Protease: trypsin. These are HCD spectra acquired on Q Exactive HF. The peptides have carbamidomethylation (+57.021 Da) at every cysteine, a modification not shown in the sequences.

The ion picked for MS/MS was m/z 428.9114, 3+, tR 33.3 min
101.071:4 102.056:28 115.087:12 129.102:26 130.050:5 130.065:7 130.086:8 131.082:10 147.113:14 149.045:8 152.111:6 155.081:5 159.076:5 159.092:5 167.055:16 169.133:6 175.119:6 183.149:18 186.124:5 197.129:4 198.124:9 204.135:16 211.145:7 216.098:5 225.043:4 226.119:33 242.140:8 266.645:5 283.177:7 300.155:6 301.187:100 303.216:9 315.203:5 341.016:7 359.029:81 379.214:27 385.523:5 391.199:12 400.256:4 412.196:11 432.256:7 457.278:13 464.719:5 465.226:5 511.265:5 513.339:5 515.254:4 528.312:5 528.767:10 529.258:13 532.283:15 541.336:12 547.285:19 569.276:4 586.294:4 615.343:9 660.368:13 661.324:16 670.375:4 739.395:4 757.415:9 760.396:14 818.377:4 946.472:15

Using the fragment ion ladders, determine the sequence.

Precursor (3+) at m/z 428.9114: neutral mass 1283.712 Da.

y series | from C-terminus | start H2O + H+ (19.018):
y1 147.113: +128.095 = K
y2 204.135: +57.022 = G
y3 301.187: +97.052 = P
y4 400.256: +99.069 = V
y5 457.278: +57.022 = G
y6 528.312: +71.034 = A
y7 615.343: +87.031 = S
Delta (MH+ - last y): 669.38 = a gap (residues unknown)

b series from the N-terminal end, starting value H+ (1.007):
b 541.336: +540.329 = a gap (residues unknown)
b 670.375: +129.039 = E
b 757.415: +87.040 = S

What the steps support is [540.329]ESAGVPGK; they leave the rest open.

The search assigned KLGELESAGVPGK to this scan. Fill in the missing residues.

The gap of 540.329 is KLGEL, calculated 540.327.
Its calculated mass is 1283.709 Da, and the precursor gives 1283.712.

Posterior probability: 99%
Explained peaks:
* 147.113 = y(1)+
* 204.135 = y(2)+
* 301.187 = y(3)+
* 400.256 = y(4)+
* 457.278 = y(5)+
* 528.312 = y(6)+
* 615.343 = y(7)+
* 541.336 = b(5)+
* 670.375 = b(6)+
* 757.415 = b(7)+
* 129.102 = y(1)-H2O+
* 130.086 = y(1)-NH3+
* 186.124 = y(2)-H2O+
* 283.177 = y(3)-H2O+
* 739.395 = b(7)-H2O+
* 513.339 = a(5)+
* 216.098 = internal SAG
* 300.155 = internal LGE
* 102.056 = imm E
Probable co-eluting peptide: LPQWVENDRK [z=3] - b(2)+ 211.145, y(2)+ 303.216, y(4)+ 532.283, y(5)+ 661.324, y(6)+ 760.396, y(7)+ 946.472